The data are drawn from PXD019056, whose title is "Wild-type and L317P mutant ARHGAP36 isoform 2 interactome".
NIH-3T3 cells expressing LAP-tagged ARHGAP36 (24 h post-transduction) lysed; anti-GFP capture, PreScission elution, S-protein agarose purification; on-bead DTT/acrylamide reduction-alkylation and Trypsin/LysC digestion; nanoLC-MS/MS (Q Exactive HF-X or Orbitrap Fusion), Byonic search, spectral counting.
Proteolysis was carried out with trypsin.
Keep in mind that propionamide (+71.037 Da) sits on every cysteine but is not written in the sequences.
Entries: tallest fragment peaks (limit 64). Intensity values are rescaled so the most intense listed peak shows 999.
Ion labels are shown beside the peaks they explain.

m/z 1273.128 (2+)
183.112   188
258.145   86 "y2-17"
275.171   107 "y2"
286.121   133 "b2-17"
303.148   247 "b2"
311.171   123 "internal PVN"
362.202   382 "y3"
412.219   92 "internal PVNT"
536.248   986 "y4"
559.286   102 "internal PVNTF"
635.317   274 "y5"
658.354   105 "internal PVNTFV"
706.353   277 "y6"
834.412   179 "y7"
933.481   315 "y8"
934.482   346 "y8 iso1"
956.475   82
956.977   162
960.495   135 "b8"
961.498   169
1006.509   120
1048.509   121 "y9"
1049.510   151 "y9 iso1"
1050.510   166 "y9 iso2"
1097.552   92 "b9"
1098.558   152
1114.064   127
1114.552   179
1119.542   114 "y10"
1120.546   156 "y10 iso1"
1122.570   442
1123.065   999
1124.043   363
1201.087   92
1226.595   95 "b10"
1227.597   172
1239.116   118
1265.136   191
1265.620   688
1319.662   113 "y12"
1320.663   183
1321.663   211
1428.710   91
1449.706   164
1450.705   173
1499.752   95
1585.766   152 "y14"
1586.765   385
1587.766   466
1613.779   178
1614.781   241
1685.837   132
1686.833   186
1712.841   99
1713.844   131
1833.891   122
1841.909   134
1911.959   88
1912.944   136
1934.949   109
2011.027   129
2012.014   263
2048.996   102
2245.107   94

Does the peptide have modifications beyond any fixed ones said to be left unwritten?
None.

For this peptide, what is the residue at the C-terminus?
The residue is lysine (K).

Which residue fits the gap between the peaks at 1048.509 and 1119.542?
Measured gap 71.033 versus residue mass 71.037: a match to alanine (A).

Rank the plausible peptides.
CKPVNTFVHESLADVQAVCSQK
How sure: secure, 99%

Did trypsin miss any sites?
It has none.

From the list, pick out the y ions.
y2, y3, y4, y5, y6, y7, y8, y9, y10, y12 and y14.

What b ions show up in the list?
b2, b8, b9 and b10.